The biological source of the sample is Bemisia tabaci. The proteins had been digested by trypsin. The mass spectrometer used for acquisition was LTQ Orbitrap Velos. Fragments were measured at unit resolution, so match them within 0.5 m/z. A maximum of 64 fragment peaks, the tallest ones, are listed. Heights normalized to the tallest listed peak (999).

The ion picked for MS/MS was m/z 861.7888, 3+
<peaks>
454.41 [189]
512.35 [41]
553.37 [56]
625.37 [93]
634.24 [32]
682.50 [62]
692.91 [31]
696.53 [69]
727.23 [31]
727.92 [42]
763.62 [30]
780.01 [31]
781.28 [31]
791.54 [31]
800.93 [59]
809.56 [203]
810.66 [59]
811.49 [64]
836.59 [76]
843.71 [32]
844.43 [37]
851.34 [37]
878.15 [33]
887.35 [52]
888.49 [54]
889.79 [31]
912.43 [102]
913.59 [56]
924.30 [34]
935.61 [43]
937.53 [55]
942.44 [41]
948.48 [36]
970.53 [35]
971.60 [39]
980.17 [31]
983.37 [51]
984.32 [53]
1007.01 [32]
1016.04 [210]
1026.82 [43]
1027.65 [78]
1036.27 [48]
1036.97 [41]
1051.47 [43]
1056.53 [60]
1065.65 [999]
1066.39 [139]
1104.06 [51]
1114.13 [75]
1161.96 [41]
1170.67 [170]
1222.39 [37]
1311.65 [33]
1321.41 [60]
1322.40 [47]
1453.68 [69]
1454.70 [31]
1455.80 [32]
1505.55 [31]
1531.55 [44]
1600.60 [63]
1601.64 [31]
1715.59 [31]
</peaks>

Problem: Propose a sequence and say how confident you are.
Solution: AAQQILAIQNEMAAFATEEVPIPK, 99%

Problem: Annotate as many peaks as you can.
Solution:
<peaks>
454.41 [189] [y4]
512.35 [41] [b5]
553.37 [56] [y5]
625.37 [93] [b6]
634.24 [32] [?]
682.50 [62] [y6]
692.91 [31] [?]
696.53 [69] [b7]
727.23 [31] [?]
727.92 [42] [?]
763.62 [30] [?]
780.01 [31] [?]
781.28 [31] [?]
791.54 [31] [b8-18]
800.93 [59] [b15^2]
809.56 [203] [b8]
810.66 [59] [b8 iso1]
811.49 [64] [y7]
836.59 [76] [b16^2]
843.71 [32] [?]
844.43 [37] [?]
851.34 [37] [?]
878.15 [33] [?]
887.35 [52] [?]
888.49 [54] [?]
889.79 [31] [?]
912.43 [102] [y8]
913.59 [56] [y8 iso1]
924.30 [34] [?]
935.61 [43] [?]
937.53 [55] [b9]
942.44 [41] [?]
948.48 [36] [?]
970.53 [35] [?]
971.60 [39] [?]
980.17 [31] [y18^2]
983.37 [51] [?]
984.32 [53] [?]
1007.01 [32] [?]
1016.04 [210] [b19^2]
1026.82 [43] [?]
1027.65 [78] [?]
1036.27 [48] [?]
1036.97 [41] [?]
1051.47 [43] [b10]
1056.53 [60] [?]
1065.65 [999] [b20^2]
1066.39 [139] [?]
1104.06 [51] [?]
1114.13 [75] [b21^2]
1161.96 [41] [?]
1170.67 [170] [b22^2]
1222.39 [37] [?]
1311.65 [33] [b12]
1321.41 [60] [?]
1322.40 [47] [?]
1453.68 [69] [b14]
1454.70 [31] [b14 iso1]
1455.80 [32] [?]
1505.55 [31] [?]
1531.55 [44] [?]
1600.60 [63] [?]
1601.64 [31] [?]
1715.59 [31] [?]
</peaks>